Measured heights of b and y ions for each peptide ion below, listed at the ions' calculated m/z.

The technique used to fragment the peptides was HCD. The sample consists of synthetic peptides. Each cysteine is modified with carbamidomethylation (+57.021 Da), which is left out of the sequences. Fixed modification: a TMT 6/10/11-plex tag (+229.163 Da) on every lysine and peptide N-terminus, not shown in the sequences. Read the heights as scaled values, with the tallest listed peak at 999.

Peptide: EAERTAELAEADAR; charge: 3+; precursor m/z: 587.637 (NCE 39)
175.119  120 = y1+
246.156  999 = y2+
358.200  50 = b4++
359.213  30 = b1+
361.183  10 = y3+
408.724  10 = b5++
430.250  40 = b2+
432.220  40 = y4+
508.764  90 = b7++
559.292  40 = b3+
561.263  30 = y5+
565.306  50 = b8++
600.825  80 = b9++
601.810  20 = y11++
632.300  60 = y6+
665.346  140 = b10++
700.865  50 = b11++
701.850  30 = y13++
745.384  40 = y7+
758.378  400 = b12++
793.897  20 = b13++
874.427  20 = y8+
945.464  10 = y9+
1046.511  10 = y10+

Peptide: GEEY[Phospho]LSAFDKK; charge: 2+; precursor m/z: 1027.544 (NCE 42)
287.192  320 = b1+
376.276  519 = y1+
416.234  519 = b2+
545.277  739 = b3+
733.534  999 = y2+
788.307  370 = b4+
848.561  140 = y3+
901.391  150 = b5+
988.423  80 = b6+
995.629  170 = y4+
1059.460  70 = b7+
1066.666  110 = y5+
1153.698  150 = y6+
1206.528  30 = b8+
1266.782  60 = y7+
1321.555  170 = b9+

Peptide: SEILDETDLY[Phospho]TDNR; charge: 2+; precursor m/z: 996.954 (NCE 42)
175.119  370 = y1+
289.162  999 = y2+
317.202  340 = b1+
404.189  70 = y3+
446.245  749 = b2+
505.237  50 = y4+
559.329  290 = b3+
672.413  160 = b4+
787.440  260 = b5+
861.350  110 = y6+
916.482  70 = b6+
1017.530  20 = b7+
1132.557  150 = b8+
1206.467  20 = y9+